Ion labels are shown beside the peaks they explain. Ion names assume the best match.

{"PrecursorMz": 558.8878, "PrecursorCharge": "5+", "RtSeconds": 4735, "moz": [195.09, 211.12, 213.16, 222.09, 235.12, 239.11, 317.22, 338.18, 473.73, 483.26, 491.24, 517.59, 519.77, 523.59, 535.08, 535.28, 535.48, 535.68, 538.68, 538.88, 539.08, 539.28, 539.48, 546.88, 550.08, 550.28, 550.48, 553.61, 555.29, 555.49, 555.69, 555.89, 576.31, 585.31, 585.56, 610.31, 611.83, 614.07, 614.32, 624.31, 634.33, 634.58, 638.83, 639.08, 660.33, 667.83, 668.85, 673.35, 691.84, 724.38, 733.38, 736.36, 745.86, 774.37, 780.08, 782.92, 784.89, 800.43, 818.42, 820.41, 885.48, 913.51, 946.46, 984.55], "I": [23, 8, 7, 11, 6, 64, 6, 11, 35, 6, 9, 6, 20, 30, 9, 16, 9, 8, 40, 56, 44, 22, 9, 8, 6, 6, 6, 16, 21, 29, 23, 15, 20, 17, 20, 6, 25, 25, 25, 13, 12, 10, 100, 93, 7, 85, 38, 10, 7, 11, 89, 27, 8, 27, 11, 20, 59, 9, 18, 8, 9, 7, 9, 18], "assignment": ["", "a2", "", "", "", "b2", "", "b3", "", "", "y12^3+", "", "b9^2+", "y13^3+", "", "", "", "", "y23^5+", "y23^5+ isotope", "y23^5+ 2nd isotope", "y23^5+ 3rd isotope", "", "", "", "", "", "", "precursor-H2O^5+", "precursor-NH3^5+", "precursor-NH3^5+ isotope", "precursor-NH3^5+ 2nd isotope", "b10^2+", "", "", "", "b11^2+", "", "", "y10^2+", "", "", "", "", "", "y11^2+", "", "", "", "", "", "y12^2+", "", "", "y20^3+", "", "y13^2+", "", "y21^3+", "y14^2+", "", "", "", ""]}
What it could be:
1. THVDSLRTQLAPHSEQMRESLAQR | 0.90
Theoretical neutral mass: 2789.3991 Da
Precursor mass error: +1.3 ppm
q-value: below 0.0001
Source protein: Apolipoprotein A-I (Apoa1, Q00623)
Residues: 177-200
Order not fixed by the main ion series: S5-Q9, E15-R24

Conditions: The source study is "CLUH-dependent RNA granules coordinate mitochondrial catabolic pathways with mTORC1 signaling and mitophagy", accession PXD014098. Organism: Mus musculus. The sample: material: primary hepatocytes; genotype: liver-specific Cluh knockout. Protease for the digest: trypsin. For these measurements the instrument was Q Exactive and fragmentation was done by HCD.